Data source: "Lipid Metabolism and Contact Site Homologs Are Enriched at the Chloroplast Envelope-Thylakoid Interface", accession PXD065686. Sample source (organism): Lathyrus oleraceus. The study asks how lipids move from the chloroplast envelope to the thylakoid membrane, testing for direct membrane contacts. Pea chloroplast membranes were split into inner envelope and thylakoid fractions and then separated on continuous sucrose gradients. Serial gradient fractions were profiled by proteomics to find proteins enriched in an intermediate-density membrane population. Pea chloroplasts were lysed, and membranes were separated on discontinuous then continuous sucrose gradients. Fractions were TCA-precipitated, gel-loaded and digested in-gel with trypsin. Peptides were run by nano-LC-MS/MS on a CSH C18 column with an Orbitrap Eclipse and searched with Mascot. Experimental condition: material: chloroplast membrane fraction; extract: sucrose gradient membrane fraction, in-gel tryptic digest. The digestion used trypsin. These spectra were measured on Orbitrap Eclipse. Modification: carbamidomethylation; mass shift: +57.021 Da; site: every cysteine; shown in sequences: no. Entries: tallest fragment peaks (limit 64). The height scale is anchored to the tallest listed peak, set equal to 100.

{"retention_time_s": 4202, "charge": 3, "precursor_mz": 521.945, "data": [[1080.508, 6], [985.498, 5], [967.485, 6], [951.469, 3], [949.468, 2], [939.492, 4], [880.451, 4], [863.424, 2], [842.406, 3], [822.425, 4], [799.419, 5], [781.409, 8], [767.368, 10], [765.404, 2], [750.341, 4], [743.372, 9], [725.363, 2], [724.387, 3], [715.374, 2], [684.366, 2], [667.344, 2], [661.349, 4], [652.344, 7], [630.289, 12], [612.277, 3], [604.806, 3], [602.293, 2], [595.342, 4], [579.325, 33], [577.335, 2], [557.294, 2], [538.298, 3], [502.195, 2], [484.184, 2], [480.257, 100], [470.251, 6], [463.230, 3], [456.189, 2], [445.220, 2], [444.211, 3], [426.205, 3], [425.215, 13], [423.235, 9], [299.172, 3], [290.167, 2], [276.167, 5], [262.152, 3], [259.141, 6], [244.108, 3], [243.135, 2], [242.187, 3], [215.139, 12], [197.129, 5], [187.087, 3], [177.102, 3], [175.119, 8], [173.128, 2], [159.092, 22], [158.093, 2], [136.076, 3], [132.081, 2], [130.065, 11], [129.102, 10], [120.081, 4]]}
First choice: EILKEEGWVGFTR (99%)
Formula: C72H110N18O21
Calculated mass: 1562.8093 Da
Backbone bonds with an ion: 11 of 12
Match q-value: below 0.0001
Source protein: Protein MITOFERRINLIKE 1 (KIW84_012746, A0A9D5BIA6)
Residues: 319-331
Species: Pisum sativum
Precursor neutral mass: 1562.813 Da
Order not fixed by the main ion series: E1-I2
Peaks accounted for:
- y4, 480.257
- y5, 579.325
- W immonium, 159.092
- a2, 215.139
- y3, 423.235
- b7-H2O, 781.409
- y1, 175.119
- y11-H2O++, 652.344
- y9, 1080.508
- b8-H2O, 967.485
- y2-NH3, 259.141
- b7, 799.419
- y2, 276.167
- b8, 985.498
- F immonium, 120.081
- b5-H2O, 595.342
- y7, 822.425
- y11++, 661.349
- int(KEEG), 444.211
- y8, 951.469
- y10++, 604.806
- y4-NH3, 463.230
- int(LK), 242.187
- int(GW), 244.108
- b6-H2O, 724.387
- int(EEGW), 502.195
- y6, 765.404
- y5++, 290.167
- b2, 243.135
- y1-NH3, 158.093